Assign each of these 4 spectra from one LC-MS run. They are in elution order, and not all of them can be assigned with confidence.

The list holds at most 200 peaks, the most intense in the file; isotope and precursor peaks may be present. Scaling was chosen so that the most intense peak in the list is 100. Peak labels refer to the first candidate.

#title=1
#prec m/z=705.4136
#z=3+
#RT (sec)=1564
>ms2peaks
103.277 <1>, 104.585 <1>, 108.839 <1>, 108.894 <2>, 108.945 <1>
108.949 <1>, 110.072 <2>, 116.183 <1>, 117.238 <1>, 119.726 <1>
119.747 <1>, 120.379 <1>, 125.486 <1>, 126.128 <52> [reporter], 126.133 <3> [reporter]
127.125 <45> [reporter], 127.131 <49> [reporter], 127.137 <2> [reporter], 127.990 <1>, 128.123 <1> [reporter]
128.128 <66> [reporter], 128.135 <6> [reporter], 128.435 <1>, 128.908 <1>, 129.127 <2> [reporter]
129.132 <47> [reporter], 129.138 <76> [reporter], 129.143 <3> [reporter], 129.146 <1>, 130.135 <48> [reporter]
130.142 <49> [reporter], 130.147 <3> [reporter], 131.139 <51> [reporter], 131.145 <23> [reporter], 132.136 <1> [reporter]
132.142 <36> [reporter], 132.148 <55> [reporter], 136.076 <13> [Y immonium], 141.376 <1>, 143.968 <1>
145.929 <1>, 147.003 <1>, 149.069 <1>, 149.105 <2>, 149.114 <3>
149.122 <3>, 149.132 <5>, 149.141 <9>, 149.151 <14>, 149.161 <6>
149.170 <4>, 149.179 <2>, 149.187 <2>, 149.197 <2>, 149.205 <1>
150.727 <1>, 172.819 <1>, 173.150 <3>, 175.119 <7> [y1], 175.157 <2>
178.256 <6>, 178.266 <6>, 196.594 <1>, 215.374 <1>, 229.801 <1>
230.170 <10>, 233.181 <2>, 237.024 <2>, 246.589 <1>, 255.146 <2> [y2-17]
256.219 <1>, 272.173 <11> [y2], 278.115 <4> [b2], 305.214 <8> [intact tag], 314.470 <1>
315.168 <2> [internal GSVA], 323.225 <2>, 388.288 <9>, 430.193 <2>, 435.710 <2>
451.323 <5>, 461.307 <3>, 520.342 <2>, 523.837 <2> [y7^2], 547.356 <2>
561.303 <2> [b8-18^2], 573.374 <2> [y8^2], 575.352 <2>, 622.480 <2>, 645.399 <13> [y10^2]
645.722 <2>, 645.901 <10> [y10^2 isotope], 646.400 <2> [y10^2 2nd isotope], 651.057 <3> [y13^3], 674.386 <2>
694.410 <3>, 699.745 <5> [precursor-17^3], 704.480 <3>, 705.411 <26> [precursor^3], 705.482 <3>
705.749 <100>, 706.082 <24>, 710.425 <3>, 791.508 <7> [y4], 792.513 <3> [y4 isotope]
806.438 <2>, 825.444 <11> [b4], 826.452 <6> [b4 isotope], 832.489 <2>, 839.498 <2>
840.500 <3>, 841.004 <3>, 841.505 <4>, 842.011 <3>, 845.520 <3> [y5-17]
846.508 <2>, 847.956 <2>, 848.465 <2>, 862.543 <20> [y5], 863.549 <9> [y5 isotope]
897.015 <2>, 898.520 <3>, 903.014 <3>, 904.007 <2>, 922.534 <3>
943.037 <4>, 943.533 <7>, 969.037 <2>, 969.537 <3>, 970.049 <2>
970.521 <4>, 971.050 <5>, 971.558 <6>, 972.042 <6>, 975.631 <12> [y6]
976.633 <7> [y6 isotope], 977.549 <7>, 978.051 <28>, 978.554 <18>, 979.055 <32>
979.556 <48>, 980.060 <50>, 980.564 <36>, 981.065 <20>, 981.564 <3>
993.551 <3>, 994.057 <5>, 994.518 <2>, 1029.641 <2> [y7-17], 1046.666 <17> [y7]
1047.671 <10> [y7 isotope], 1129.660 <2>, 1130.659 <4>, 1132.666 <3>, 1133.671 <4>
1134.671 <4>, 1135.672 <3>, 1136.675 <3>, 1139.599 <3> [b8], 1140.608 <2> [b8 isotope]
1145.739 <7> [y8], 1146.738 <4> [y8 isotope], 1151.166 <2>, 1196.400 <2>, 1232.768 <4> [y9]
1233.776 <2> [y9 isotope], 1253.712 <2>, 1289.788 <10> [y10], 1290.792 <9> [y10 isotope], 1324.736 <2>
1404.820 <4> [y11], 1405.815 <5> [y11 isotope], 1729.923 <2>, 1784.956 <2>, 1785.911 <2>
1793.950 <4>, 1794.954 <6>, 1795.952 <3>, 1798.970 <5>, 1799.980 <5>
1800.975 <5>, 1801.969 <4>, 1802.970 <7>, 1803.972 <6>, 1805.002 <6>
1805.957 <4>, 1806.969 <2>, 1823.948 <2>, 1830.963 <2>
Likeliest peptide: YNK[TMTpro]DGSVAIASK[TMTpro]PR, 99%
Mods: a TMTpro tag on K3 and a TMTpro tag on K12; Intensity explained: 55%; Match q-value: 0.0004; Order not shown by the fragments: S11-K12

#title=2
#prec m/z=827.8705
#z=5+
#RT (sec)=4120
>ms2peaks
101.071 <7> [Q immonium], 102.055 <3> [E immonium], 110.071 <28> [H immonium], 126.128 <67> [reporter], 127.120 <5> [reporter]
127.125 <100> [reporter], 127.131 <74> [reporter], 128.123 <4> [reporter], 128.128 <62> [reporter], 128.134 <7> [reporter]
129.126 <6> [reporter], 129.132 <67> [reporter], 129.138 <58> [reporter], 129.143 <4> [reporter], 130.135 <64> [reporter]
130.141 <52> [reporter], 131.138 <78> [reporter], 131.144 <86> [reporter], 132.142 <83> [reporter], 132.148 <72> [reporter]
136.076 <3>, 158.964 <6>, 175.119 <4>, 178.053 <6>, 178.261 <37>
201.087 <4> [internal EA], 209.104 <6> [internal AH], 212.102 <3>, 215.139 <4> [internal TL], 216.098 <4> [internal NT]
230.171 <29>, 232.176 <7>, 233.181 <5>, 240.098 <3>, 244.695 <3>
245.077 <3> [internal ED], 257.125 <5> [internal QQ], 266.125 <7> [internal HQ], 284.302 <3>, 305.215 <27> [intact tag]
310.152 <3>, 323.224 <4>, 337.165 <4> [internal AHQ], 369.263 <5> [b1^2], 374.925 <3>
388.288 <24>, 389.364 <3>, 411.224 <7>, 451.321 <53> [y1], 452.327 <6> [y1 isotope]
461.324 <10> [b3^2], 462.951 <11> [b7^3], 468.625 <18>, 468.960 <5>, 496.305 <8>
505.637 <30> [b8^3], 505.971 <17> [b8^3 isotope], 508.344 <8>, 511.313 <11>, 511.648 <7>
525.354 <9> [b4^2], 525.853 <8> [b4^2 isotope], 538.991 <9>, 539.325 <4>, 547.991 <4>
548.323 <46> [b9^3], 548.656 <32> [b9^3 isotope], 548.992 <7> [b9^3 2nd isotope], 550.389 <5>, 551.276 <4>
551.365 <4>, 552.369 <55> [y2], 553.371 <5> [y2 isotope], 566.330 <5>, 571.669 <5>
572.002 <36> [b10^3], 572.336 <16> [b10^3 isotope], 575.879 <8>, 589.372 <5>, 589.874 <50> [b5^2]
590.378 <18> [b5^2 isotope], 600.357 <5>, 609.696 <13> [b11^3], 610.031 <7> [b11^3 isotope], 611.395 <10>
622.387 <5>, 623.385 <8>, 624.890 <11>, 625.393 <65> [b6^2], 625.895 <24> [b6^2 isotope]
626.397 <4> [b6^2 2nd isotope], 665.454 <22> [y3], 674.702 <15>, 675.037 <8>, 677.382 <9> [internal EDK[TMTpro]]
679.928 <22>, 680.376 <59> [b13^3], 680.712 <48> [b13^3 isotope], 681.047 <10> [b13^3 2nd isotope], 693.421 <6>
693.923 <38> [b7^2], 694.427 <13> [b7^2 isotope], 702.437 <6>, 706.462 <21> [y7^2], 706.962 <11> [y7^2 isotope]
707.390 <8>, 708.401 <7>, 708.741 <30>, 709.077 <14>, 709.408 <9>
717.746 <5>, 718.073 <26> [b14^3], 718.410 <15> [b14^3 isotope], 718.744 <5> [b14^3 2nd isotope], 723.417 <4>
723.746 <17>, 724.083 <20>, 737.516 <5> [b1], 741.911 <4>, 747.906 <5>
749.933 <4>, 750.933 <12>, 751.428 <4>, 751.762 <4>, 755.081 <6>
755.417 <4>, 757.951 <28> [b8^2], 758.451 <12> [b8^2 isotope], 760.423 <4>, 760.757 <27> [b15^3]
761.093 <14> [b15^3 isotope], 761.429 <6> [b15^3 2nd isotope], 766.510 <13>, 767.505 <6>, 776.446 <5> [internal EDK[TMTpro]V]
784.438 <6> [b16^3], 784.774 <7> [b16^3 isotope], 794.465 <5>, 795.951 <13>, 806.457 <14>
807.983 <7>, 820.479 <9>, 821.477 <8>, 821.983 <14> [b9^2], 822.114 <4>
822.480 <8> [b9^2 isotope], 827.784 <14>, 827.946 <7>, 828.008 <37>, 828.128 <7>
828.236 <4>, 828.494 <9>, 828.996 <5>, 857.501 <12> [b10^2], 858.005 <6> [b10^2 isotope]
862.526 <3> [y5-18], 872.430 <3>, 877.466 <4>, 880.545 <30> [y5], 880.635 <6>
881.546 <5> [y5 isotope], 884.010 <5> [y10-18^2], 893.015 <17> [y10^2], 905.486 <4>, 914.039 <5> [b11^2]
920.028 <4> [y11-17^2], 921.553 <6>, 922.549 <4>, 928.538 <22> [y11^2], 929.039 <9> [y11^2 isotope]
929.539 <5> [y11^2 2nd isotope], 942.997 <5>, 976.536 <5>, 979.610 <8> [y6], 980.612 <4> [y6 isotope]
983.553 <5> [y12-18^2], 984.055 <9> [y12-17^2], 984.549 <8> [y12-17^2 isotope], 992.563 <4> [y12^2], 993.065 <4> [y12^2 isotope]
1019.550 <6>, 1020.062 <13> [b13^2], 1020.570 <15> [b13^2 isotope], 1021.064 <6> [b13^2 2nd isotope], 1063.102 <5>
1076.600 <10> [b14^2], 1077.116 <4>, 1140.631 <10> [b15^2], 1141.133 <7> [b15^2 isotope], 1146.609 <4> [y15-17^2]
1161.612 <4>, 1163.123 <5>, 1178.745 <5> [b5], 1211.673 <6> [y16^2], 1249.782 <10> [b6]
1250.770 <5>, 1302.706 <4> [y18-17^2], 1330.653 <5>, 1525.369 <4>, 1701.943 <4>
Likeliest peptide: [TMTpro]-K[TMTpro]ALQEAHQQALD[Dehydrated]DLQAEEDK[TMTpro]VNTLTK[TMTpro], 45%; alternatively [TMTpro]-K[TMTpro]ALQEAHQQALDD[Dehydrated]LQAEEDK[TMTpro]VNTLTK[TMTpro], 45%

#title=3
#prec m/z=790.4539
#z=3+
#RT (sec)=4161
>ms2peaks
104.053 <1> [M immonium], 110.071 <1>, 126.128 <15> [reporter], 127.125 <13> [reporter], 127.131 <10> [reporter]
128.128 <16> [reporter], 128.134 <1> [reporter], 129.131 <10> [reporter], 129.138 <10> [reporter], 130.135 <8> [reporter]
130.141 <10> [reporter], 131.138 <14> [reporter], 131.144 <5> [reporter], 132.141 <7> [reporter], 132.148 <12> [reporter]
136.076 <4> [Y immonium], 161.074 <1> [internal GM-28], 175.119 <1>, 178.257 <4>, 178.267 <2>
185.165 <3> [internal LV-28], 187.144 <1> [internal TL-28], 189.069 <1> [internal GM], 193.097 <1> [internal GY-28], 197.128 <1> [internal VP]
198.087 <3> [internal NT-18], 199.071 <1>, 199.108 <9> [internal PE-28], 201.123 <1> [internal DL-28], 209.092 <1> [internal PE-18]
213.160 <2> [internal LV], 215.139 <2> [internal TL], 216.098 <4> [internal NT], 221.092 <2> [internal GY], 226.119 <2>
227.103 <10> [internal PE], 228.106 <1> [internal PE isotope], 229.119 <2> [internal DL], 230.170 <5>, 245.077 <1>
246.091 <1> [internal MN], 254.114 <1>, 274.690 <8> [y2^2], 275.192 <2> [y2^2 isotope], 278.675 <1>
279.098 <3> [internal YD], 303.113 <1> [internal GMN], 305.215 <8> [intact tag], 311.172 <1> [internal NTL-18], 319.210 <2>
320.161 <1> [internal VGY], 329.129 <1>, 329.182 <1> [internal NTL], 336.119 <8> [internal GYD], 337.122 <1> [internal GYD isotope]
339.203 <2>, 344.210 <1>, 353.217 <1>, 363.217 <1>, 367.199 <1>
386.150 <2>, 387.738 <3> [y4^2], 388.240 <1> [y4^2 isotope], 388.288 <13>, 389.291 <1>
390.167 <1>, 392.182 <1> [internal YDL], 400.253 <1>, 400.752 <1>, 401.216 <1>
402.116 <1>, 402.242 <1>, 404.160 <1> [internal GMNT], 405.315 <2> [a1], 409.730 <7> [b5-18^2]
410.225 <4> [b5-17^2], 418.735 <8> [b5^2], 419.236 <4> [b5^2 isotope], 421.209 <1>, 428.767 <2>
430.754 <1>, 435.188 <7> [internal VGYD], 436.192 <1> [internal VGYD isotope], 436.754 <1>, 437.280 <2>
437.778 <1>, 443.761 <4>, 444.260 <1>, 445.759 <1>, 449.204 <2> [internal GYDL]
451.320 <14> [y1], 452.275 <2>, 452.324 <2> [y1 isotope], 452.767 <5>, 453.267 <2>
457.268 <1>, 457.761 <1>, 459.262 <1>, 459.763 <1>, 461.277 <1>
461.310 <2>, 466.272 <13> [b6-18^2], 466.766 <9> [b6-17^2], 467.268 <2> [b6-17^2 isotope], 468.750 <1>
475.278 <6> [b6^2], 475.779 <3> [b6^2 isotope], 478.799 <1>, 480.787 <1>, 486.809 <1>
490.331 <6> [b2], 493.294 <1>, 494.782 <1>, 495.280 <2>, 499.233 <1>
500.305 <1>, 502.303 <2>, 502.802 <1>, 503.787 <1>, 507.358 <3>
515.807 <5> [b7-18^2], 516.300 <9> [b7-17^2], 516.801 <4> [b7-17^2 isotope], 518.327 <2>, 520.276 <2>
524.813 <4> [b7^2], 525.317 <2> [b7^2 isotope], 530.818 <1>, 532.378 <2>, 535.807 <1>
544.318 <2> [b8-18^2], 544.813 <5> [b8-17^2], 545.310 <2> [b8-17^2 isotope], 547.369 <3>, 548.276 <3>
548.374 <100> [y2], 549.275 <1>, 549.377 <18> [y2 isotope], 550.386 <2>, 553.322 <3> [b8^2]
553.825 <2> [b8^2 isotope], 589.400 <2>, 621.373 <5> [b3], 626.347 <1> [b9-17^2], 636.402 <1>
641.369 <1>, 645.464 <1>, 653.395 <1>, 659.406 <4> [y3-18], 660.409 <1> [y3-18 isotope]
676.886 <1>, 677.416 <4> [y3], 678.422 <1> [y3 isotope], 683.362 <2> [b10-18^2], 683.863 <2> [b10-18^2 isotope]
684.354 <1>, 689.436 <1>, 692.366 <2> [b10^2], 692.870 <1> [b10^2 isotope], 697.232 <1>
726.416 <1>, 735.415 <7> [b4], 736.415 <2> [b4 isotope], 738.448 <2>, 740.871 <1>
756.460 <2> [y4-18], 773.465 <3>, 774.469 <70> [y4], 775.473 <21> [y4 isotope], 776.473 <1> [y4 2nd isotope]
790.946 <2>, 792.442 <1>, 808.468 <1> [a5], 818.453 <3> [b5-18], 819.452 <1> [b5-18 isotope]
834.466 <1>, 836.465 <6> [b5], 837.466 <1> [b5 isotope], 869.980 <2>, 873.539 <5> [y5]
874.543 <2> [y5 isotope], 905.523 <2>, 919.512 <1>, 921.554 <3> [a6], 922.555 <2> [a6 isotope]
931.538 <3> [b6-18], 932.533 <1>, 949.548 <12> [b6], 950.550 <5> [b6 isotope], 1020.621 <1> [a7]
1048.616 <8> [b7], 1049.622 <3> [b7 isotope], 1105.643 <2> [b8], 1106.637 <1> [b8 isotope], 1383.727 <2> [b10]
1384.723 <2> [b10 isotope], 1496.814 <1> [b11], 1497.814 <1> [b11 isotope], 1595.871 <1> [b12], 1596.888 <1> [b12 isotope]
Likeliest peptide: K[TMTpro]GMNTLVGYDLVPEPK[TMTpro], 98%
Mods: a TMTpro tag on K1 and a TMTpro tag on K16; Intensity explained: 83%; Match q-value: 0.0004; Order not shown by the fragments: K1-G2, Y9-D10

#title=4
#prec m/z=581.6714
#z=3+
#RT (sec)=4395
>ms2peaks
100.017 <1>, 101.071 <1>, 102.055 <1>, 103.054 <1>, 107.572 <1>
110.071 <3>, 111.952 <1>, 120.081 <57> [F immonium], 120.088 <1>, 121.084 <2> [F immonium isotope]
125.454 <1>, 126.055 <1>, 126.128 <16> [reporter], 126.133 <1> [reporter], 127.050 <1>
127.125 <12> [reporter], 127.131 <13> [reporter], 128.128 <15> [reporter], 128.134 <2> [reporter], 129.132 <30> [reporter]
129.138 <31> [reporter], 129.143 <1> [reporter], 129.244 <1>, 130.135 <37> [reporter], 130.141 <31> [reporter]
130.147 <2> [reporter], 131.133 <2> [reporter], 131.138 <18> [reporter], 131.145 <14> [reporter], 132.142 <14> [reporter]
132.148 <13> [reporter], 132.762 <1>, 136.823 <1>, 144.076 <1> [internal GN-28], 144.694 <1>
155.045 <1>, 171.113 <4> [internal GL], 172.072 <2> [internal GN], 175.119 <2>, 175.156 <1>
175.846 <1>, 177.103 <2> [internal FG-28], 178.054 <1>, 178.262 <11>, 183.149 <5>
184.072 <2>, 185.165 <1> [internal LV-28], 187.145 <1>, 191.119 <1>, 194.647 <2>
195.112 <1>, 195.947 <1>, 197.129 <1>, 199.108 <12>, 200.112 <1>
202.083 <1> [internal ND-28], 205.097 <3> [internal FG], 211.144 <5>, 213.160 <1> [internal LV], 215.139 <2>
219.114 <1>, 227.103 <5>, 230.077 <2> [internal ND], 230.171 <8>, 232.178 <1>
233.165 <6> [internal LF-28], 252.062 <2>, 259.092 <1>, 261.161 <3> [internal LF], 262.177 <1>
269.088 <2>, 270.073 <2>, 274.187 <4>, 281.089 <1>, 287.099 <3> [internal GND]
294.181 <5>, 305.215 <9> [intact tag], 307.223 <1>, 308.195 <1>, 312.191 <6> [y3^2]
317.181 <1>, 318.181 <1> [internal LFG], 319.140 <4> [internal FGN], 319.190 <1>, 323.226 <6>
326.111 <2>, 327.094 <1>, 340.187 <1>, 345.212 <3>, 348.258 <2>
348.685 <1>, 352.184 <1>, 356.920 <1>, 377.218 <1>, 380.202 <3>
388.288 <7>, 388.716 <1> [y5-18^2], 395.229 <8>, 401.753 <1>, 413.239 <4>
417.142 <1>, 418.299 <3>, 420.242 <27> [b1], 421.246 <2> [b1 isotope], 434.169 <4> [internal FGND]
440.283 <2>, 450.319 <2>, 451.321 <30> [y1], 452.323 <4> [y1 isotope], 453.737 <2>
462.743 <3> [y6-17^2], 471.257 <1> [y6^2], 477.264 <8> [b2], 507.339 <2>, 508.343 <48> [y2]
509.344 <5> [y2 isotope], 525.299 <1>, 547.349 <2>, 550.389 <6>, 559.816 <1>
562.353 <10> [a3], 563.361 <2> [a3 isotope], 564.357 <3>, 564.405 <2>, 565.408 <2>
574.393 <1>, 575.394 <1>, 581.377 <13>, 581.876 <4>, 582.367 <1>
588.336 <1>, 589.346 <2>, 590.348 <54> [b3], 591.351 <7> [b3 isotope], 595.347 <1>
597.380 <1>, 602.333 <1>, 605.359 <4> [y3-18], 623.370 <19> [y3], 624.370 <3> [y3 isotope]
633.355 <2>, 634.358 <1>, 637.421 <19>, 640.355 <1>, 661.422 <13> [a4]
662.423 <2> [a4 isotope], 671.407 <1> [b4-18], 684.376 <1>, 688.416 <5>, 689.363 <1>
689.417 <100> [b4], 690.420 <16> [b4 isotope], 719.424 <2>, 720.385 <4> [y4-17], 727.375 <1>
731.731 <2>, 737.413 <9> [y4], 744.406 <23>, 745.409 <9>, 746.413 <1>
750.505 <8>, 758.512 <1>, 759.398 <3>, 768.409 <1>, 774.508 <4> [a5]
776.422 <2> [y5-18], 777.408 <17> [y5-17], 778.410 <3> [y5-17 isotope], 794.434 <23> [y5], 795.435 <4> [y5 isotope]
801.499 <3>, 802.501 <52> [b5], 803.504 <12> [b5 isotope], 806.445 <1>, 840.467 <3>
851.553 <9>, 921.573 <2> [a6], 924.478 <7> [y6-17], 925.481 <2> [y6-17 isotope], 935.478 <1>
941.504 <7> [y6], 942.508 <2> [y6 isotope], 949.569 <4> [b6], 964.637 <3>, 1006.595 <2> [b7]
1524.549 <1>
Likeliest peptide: [TMTpro]-N[Deamidated]GLVLFGNDGK[TMTpro], 99%
Mods: a TMTpro tag on the N-terminus, deamidation on N1 and a TMTpro tag on K11; Intensity explained: 74%; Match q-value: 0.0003; Order not shown by the fragments: none

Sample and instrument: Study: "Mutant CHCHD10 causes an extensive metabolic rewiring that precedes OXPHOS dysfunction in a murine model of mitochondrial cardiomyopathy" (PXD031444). The sample originates from Mus musculus. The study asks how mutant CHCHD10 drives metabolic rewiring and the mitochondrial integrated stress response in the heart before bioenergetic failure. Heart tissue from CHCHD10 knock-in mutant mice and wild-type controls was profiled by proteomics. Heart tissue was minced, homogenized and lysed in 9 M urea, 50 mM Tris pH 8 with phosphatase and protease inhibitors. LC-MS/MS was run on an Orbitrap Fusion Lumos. The proteins were cleaved with trypsin. Acquired on Orbitrap Fusion Lumos with HCD.